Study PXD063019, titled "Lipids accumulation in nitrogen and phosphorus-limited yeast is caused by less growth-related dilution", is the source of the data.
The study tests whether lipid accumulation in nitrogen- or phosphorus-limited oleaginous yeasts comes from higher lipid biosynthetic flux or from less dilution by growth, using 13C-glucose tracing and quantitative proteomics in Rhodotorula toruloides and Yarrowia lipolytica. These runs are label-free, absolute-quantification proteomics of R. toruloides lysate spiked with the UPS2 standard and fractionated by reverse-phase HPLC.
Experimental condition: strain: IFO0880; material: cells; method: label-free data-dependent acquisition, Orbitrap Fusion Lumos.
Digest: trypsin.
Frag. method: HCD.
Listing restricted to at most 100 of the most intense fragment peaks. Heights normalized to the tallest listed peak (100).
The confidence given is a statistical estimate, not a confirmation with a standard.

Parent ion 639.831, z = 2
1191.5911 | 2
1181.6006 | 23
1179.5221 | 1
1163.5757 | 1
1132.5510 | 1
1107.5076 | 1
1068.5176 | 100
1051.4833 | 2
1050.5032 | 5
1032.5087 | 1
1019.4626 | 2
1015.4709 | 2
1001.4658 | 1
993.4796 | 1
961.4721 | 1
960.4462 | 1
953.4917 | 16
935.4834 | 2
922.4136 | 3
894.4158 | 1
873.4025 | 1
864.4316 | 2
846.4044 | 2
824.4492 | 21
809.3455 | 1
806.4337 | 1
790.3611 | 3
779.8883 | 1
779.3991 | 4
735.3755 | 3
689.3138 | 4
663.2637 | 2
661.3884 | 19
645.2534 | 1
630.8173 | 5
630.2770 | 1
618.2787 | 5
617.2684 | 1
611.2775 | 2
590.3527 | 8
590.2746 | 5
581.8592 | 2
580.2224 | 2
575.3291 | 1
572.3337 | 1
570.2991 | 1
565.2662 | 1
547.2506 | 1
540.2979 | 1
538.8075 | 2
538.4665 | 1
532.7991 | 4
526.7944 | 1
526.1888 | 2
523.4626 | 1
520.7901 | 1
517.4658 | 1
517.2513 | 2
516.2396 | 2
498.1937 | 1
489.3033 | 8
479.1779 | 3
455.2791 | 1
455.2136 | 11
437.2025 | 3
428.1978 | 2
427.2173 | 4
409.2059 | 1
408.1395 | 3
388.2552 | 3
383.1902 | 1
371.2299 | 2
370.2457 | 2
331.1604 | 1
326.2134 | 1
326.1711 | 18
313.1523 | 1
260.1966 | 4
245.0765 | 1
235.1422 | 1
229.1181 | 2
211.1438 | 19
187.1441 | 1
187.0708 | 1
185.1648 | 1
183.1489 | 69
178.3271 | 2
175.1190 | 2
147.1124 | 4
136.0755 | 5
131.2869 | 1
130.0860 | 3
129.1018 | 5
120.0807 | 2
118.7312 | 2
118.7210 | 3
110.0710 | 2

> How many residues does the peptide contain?
Number of residues: 11.

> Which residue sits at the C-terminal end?
Lysine, written K.

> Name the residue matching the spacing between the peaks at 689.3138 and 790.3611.
The spacing of 101.0473 matches threonine (T), whose residue mass is 101.0477.

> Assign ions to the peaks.
147.1124  y1 +K
260.1966  y2 +L
388.2552  y3 +Q
489.3033  y4 +T
590.3527  y5 +T
661.3884  y6 +A
824.4492  y7 +Y
953.4917  y8 +E
1068.5176  y9 +D
1181.6006  y10 +I
211.1438  b2 +PI
326.1711  b3 +D
455.2136  b4 +E
618.2787  b5 +Y
689.3138  b6 +A
790.3611  b7 +T
1019.4626  b9 +TQ
1132.5510  b10 +L
129.1018  y1-18
130.0860  y1-17
370.2457  y3-18
371.2299  y3-17
572.3337  y5-18
806.4337  y7-18
935.4834  y8-18
1050.5032  y9-18
437.2025  b4-18
873.4025  b8-18
1001.4658  b9-18
183.1489  a2
427.2173  a4
229.1181  internal ID
245.0765  internal DE
313.1523  internal TTQ-18
331.1604  internal TTQ
408.1395  internal DEY
479.1779  internal DEYA
136.0755  Y immonium

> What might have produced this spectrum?
PIDEYATTQLK (firm)

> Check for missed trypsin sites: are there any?
No missed cleavages.

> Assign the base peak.
You are looking at y9 at m/z 1068.5176, which corresponds to the last 9 residues (DEYATTQLK), charge 1+.